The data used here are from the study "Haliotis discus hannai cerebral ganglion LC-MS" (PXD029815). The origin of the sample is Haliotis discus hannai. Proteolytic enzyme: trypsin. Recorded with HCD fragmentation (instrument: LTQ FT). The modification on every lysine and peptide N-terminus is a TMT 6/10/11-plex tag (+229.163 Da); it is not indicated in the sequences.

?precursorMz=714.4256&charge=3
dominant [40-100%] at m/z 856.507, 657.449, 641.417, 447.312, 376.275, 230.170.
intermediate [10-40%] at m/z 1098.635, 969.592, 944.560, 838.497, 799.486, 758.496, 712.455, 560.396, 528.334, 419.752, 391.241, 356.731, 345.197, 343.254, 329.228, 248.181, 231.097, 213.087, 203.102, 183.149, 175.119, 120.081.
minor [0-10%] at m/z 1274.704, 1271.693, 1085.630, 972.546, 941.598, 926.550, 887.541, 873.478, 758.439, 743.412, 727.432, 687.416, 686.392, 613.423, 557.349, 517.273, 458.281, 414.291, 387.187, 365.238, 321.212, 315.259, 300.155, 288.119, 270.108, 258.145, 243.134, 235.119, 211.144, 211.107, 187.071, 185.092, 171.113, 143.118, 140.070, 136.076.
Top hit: IANLASGLEVGETPIAK
Confidence in the match: 0.99
Molecular formula: C90[13C]8H167N21[15N]2O29; Theoretical neutral mass: 2140.2509 Da; Bonds covered: 16 of 16; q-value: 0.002; Source protein: Sodium/potassium-transporting ATPase subunit alpha (A0A386IQA3); Position in protein: 279-295; Observed mass: 2140.255 Da; Order taken from the database: none
Fragment matches:
376.275	y1
447.312	y2
560.396	y3
657.449	y4
329.228	y4^2+
758.496	y5
887.541	y6
944.560	y7
343.254	b1
414.291	b2
528.334	b3
641.417	b4
712.455	b5
799.486	b6
856.507	b7
969.592	b8
1098.635	b9
926.550	y7-H2O
838.497	b7-H2O
315.259	a1
613.423	a4
941.598	a8
143.118	internal GL-CO
171.113	internal GL
183.149	internal PI-CO
187.071	internal GE
203.102	internal ET-CO
211.144	internal PI
213.087	internal ET-H2O
231.097	internal ET
243.134	internal LE
258.145	internal SGL
270.108	internal GET-H2O
288.119	internal GET
300.155	internal GLE
387.187	internal SGLE
230.170	cleaved tag